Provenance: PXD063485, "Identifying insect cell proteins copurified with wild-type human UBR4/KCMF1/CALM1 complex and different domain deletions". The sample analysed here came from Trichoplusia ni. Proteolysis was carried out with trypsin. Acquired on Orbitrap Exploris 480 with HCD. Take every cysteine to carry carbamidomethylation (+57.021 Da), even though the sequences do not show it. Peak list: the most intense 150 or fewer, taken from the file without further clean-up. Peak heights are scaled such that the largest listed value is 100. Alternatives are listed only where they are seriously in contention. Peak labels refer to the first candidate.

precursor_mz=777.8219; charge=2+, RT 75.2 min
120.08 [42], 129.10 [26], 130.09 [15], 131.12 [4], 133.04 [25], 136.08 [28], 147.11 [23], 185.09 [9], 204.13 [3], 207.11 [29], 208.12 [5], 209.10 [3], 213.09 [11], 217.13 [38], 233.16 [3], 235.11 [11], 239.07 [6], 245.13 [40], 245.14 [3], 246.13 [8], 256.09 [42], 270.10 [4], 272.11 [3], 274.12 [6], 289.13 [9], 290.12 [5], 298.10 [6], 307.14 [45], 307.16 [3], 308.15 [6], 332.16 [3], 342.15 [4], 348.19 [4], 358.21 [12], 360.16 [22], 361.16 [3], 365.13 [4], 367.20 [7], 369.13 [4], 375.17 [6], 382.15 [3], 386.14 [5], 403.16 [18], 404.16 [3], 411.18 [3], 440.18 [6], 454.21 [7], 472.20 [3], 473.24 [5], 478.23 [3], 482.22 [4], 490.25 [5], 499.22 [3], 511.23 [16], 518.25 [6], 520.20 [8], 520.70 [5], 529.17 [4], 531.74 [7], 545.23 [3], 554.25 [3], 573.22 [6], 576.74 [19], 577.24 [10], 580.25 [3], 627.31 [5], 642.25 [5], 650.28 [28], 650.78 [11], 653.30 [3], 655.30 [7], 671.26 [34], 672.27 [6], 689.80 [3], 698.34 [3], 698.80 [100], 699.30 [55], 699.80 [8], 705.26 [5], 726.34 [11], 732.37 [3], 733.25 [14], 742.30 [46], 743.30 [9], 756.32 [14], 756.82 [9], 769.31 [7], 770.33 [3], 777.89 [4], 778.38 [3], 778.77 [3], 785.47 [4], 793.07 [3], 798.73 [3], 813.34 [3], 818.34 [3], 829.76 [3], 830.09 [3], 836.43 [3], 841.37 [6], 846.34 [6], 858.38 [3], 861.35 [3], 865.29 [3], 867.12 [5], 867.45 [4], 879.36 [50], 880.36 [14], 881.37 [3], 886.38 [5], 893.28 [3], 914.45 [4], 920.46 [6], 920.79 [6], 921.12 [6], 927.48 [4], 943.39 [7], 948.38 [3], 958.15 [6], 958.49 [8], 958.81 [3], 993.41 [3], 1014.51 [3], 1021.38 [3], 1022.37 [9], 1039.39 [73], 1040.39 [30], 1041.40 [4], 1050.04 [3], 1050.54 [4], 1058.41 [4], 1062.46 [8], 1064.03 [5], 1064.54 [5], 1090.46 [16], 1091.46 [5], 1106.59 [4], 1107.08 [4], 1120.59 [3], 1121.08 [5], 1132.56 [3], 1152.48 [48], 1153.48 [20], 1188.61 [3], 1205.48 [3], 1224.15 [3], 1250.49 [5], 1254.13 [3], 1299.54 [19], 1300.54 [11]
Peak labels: 147.11 [y1 +K] | 307.14 [y2 +C] | 454.21 [y3 +F] | 511.23 [y4 +G] | 671.26 [y5 +C] | 742.30 [y6 +A] | 879.36 [y7 +H] | 440.18 [y7^2] | 1039.39 [y8 +C] | 520.20 [y8^2] | 1152.48 [y9 +L] | 576.74 [y9^2] | 1299.54 [y10 +F] | 650.28 [y10^2] | 698.80 [y11^2 +P] | 256.09 [b2 +(+43.01)-DP] | 403.16 [b3 +F] | 813.34 [b6 +LCH] | 129.10 [y1-18] | 130.09 [y1-17] | 289.13 [y2-18] | 290.12 [y2-17] | 1022.37 [y8-17] | 375.17 [a3] | 769.31 [parent-17^2] | 209.10 [internal HA] | 217.13 [internal PF-28] | 245.13 [internal PF] | 246.13 [internal LC-28] | 270.10 [internal CH-28] | 274.12 [internal LC] | 298.10 [internal CH] | 358.21 [internal PFL] | 365.13 [internal CGF] | 369.13 [internal CHA] | 411.18 [internal LCH] | 482.22 [internal LCHA] | 518.25 [internal PFLC] | 529.17 [internal CHAC] | 655.30 [internal PFLCH] | 726.34 [internal PFLCHA] | 120.08 [imm F] | 133.04 [imm C(cam)] | 308.15 [y2 isotope] | 404.16 [b3 isotope] | 520.70 [y8^2 isotope] | 577.24 [y9^2 isotope] | 650.78 [y10^2 isotope] | 672.27 [y5 isotope] | 699.30 [y11^2 isotope] | 699.80 [y11^2 2nd isotope] | 743.30 [y6 isotope] | 880.36 [y7 isotope] | 881.37 [y7 2nd isotope] | 1040.39 [y8 isotope] | 1041.40 [y8 2nd isotope] | 1153.48 [y9 isotope] | 1300.54 [y10 isotope]
Potential peptides:
- (+43.01)-DPFLCHACGFCK, 0.65
Observed mass: 1553.629 Da